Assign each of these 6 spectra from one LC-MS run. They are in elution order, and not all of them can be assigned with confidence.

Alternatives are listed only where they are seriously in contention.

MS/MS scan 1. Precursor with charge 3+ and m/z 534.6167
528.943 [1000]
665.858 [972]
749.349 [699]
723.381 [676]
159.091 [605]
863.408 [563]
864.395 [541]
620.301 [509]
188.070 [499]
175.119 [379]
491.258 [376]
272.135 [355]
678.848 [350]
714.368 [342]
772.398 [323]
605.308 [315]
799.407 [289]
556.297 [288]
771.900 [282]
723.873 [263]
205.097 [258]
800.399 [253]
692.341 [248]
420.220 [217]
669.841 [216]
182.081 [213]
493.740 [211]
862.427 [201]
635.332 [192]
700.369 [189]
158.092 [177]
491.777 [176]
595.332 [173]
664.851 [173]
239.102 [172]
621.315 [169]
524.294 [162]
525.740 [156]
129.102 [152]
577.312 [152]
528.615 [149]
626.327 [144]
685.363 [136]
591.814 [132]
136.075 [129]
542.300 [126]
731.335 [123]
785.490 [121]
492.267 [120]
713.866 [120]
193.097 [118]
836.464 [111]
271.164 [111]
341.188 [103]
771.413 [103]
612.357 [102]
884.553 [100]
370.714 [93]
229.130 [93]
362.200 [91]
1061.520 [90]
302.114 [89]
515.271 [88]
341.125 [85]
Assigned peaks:
  175.119 y1
  420.220 y4
  491.258 y5
  620.301 y6
  749.349 y7
  862.427 y8
  1061.520 y10
  665.858 y12 2+
  723.381 y13 2+
  272.135 b2
  271.164 b4 2+
  612.357 b5
  370.714 b6 2+
  491.777 b8 2+
  556.297 b9 2+
  591.814 b10 2+
  635.332 b11 2+
  678.848 b12 2+
  714.368 b13 2+
  158.092 y1-NH3
  229.130 y2-NH3
  731.335 y7-H2O
  524.294 b4-NH3
  595.332 b5-NH3
  362.200 b6-NH3 2+
  836.464 b7-NH3
  626.327 b11-H2O 2+
  669.841 b12-H2O 2+
  528.615 p-H2O 3+
  528.943 p-NH3 3+
Matches:
- RDLRAQLEEASSAR [high]
Modifications: none
Termini: one end was not made by the enzyme
Order not shown by the fragments: L3-R4

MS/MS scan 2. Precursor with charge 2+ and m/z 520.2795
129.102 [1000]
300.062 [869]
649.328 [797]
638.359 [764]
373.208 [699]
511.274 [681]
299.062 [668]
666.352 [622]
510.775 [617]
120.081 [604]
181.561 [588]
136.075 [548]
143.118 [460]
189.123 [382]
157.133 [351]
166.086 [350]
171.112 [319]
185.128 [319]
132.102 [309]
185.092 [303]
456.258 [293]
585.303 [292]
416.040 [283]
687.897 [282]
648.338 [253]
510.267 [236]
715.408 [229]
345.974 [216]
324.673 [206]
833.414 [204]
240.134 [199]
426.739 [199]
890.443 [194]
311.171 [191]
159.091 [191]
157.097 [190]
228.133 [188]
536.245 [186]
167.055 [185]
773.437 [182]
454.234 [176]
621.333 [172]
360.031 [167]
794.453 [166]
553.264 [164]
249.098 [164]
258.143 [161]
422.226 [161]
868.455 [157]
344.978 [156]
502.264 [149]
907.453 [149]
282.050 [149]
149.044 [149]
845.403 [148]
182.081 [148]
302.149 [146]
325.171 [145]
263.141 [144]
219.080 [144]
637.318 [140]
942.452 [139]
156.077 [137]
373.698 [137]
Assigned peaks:
  132.102 y1
  189.123 y2
  373.208 y4
  773.437 y7
  422.226 b3
  553.264 b4
  666.352 b5
  907.453 b8
  454.234 b8 2+
  171.112 y2-H2O
  258.143 y3-H2O
  249.098 b2-NH3
  536.245 b4-NH3
  648.338 b5-H2O
  649.328 b5-NH3
  324.673 b5-H2O 2+
  325.171 b5-NH3 2+
  373.698 b6-NH3 2+
  833.414 b7-NH3
  890.443 b8-NH3
  638.359 a5
  510.775 p-H2O 2+
  511.274 p-NH3 2+
Matches:
- QHRMLPSGL with an M+1 precursor [high]
Modifications: none
Order not shown by the fragments: Q1-H2, P6-S7

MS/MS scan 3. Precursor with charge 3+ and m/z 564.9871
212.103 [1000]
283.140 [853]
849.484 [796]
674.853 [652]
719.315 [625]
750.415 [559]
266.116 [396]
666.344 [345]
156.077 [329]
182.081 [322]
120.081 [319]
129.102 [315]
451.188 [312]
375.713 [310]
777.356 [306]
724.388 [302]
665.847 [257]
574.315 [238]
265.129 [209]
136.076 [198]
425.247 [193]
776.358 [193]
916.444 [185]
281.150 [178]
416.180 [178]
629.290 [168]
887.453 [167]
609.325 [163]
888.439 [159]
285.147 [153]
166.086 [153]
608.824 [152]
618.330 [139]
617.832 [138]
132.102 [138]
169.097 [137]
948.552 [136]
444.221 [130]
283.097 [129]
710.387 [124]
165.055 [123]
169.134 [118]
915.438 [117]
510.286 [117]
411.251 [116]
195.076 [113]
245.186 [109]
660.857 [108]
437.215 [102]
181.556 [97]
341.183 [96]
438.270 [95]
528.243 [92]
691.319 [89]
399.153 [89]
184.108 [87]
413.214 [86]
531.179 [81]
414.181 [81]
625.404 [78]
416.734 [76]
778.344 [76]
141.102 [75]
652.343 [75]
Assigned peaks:
  132.102 y1
  245.186 y2
  625.404 b6
  510.286 b9 2+
  574.315 b10 2+
  617.832 b11 2+
  674.853 b12 2+
  724.388 b13 2+
  169.097 b2-NH3
  608.824 b11-H2O 2+
  665.847 b12-H2O 2+
  666.344 b12-NH3 2+
  609.325 b11-H2O 2+ M+1
  618.330 b11 2+ M+1
Matches:
- KGQVVLHEQQSNVIL with an M+1 precursor [high]
Modifications: none
Order not shown by the fragments: K1-L6, H7-Q9

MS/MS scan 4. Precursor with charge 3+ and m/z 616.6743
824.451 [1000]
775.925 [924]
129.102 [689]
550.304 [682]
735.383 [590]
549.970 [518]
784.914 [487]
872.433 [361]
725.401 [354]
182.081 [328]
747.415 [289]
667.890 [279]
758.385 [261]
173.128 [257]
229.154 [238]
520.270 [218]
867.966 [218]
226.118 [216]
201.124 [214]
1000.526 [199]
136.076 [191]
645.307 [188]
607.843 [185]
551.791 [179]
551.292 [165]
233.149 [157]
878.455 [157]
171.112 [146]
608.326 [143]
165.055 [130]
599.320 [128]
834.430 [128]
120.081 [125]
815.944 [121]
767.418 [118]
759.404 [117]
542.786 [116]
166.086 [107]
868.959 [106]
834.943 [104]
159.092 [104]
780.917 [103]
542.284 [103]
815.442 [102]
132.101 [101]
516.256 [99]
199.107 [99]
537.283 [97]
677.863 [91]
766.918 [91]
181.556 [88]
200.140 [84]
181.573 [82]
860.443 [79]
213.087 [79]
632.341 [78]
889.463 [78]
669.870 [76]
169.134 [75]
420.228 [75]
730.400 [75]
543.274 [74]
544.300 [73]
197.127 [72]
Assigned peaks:
  132.101 y1
  233.149 y2
  667.890 y12 2+
  725.401 y13 2+
  775.925 y14 2+
  824.451 y15 2+
  549.970 y15 3+
  867.966 y16 2+
  201.124 b2
  766.918 y14-H2O 2+
  767.418 y14-NH3 2+
  815.442 y15-H2O 2+
  815.944 y15-NH3 2+
  173.128 a2
  550.304 y15 3+ M+1
Matches:
- LSPTDNLPRGSRAHITL [fairly high]
Modifications: none
Termini: one end was not made by the enzyme
Order not shown by the fragments: N6-I15

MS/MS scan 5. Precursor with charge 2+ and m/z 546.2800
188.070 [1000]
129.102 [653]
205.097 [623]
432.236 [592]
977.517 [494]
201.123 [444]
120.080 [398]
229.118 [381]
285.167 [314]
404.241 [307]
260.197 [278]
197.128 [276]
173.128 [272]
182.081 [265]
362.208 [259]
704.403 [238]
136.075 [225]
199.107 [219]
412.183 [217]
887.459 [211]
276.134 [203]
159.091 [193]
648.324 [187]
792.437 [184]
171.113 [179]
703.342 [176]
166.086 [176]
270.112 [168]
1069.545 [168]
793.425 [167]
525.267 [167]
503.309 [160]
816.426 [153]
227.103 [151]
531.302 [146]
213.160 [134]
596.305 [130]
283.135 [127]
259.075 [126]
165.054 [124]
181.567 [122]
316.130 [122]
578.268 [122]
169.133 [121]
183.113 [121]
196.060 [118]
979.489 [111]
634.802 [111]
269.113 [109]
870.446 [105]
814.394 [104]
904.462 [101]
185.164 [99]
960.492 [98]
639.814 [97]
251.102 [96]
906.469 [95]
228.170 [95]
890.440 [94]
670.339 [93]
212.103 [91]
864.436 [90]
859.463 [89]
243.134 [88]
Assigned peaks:
  205.097 y1
  276.134 y2
  703.342 b6
  816.426 b7
  887.459 b8
  870.446 b8-NH3
  859.463 a8
  136.075 imm Y
  159.091 imm W
Matches:
- KYPNAELAW [low]

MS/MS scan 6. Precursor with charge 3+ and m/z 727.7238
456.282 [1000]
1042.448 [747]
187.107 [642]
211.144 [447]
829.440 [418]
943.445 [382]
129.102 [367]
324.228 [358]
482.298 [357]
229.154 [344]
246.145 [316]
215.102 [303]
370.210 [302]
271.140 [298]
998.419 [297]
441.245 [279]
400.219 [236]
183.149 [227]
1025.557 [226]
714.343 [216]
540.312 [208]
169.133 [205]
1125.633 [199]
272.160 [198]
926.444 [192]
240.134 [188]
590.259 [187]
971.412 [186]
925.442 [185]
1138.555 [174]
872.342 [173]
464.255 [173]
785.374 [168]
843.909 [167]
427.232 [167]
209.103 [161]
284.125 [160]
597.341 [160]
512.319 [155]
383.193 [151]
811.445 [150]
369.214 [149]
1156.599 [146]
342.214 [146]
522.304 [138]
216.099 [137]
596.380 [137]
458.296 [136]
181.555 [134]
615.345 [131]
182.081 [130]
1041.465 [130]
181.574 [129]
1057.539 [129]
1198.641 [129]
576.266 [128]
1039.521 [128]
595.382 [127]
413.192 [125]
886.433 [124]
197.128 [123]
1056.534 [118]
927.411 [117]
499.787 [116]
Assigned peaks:
  441.245 y4
  714.343 y7
  785.374 y8
  886.433 y9
  943.445 y10
  1056.534 y11
  215.102 b2
  829.440 b8
  1025.557 b10
  925.442 y10-H2O
  284.125 b3-H2O
  383.193 b4-H2O
  187.107 a2
  272.160 internal-LGT
  926.444 y10-H2O M+1
  1057.539 y11 M+1
Matches:
- DVSVAKTQPVVLGTASADHTAL with an M+1 precursor [fairly high]
Modifications: none
Order not shown by the fragments: D1-V2, S3-Q8, P9-V10, S16-D18, H19-L22

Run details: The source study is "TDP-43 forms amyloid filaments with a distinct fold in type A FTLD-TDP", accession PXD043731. The analysed material came from Homo sapiens. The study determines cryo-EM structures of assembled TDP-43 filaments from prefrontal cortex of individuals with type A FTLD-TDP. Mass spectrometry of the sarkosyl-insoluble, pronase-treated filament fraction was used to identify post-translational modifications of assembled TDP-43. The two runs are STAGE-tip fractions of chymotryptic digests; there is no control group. Sarkosyl-insoluble, pronase-treated TDP-43 filaments dissolved in HFIP, reduced, alkylated, chymotrypsin-digested, STAGE-tip fractionated; nanoLC C18 (HSS T3) on Orbitrap Eclipse, DDA HCD MS2. Protease: chymotrypsin. Recorded with HCD fragmentation (instrument: Orbitrap Eclipse).